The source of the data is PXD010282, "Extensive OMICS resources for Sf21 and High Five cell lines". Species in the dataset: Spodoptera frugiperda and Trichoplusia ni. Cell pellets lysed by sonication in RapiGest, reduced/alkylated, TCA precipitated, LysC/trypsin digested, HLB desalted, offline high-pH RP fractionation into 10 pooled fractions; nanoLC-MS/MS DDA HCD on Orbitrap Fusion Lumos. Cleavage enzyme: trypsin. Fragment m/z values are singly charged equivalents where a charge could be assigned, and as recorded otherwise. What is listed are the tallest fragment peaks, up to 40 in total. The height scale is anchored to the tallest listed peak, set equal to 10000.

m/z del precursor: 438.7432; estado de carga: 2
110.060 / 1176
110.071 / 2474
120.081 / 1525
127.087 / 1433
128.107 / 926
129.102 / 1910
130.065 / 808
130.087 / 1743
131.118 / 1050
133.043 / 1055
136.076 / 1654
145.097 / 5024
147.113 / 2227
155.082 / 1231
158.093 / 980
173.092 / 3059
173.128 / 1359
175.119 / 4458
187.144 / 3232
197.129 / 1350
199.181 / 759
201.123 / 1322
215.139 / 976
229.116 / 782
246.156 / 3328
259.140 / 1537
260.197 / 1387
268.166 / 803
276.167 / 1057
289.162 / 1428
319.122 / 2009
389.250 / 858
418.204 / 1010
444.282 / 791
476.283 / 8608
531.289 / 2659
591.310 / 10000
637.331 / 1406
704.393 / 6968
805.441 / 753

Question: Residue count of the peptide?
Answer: Length: 8 residues.

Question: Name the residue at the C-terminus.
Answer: Arginine, R.

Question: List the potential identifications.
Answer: ATLDSLTR - almost certain

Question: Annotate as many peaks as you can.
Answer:
* 145.10 = a_2
* 155.08 = b_2-18
* 158.09 = y_1-17
* 173.09 = b_2
* 173.13 = SL-28 internal
* 175.12 = y_1
* 187.14 = TL-28 internal
* 197.13 = TL-18 internal
* 201.12 = SL internal
* 215.14 = TL internal
* 229.12 = LD internal
* 259.14 = y_2-17
* 268.17 = b_3-18
* 276.17 = y_2
* 389.25 = y_3
* 476.28 = y_4
* 591.31 = y_5
* 704.39 = y_6
* 805.44 = y_7

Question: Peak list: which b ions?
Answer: b2.

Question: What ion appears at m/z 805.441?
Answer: Identity of m/z 805.441: y_7 - the last 7 residues (TLDSLTR), charge 1+.

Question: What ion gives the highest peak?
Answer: The peak at m/z 591.310 comes from y_5, that is, the last 5 residues (DSLTR), charge 1+.

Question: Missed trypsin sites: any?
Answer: There are none.